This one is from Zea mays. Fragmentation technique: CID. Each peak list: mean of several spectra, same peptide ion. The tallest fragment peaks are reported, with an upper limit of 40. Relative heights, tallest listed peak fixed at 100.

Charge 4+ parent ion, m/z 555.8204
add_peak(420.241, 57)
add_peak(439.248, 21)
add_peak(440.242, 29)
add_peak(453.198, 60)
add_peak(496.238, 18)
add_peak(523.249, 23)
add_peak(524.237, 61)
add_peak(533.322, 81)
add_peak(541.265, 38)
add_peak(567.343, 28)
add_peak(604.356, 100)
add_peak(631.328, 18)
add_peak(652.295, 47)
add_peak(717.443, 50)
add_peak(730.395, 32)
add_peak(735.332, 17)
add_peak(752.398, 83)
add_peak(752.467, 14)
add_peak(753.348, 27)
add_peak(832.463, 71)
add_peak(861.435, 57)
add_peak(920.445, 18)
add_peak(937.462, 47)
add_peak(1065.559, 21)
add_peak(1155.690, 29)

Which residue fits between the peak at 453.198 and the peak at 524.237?
Spacing 71.039 -> alanine (A), residue mass 71.037.

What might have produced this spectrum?
HSLDAQTALKPLIDLALSVSK
Chance of being right: 99%
Not ruled out: -

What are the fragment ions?
y6 604.356; b14++ 752.398; y5 533.322; y8 832.463; b5 524.237; b4 453.198; y4 420.241; y7 717.443; b6 652.295; b9 937.462; y11 1155.690; b7 753.348; b10 1065.559; internal-PLID 439.248; b9-NH3 920.445; a5 496.238; b7-H2O 735.332

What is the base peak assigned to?
It is y6 at m/z 604.356: the last 6 residues (ALSVSK), charge 1+.

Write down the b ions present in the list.
b4, b5, b6, b7, b9, b10 and b14.

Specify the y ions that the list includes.
y4, y5, y6, y7, y8 and y11.